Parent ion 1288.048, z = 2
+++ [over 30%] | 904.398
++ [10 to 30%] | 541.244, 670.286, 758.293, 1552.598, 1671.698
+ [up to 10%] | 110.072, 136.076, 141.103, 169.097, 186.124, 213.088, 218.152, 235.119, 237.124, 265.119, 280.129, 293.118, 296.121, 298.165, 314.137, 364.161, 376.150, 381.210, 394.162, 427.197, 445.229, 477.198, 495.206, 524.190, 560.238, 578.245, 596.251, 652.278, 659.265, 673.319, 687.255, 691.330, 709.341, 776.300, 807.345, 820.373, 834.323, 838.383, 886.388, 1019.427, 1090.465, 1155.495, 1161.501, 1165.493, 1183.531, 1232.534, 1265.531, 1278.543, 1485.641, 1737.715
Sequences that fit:
1. TYETTLEK(cam)C(cam)C(cam)AAADPHEC(cam)YAK (good, 90%)
Modifications: carbamidomethylation on K8, carbamidomethylation on C9, carbamidomethylation on C10 and carbamidomethylation on C18; Protein match: Albumin (ALB, P02768); Residues: 376-396; Organism: Homo sapiens; Order taken from the database: T1-Y2, A20-K21
Identified fragments: y7 at 904.398, b14 at 1671.698, y4 at 541.244, y13 at 1552.598, y5 at 670.286, int(PHEC(cam)YA) at 758.293, a2 at 237.124, y9 at 1090.465, y14 at 1737.715, y8 at 1019.427, y7-H2O at 886.388, b2 at 265.119, y10 at 1161.501, b3 at 394.162, int(PHEC(cam)Y) at 687.255, b5-H2O at 578.245, y6 at 807.345, int(PH) at 235.119, b9 at 1183.531, int(PHEC(cam)) at 524.190, b6-H2O at 691.330, y11 at 1232.534, b12 at 1485.641, b7-H2O at 820.373, b5 at 596.251, b4-H2O at 477.198, y3 at 381.210, int(PHE) at 364.161, b4 at 495.206, b6 at 709.341, b3-H2O at 376.150, b7 at 838.383, y5-H2O at 652.278, y2 at 218.152, int(ETTL) at 445.229, imm Y at 136.076, imm H at 110.072, int(DP) at 213.088

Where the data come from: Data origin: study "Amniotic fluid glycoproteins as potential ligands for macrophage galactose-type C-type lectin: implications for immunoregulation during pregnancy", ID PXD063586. The sample under study is from Homo sapiens. Sample conditions: material: amniotic fluid. The proteins had been digested by trypsin. Recorded on Orbitrap Exploris 480.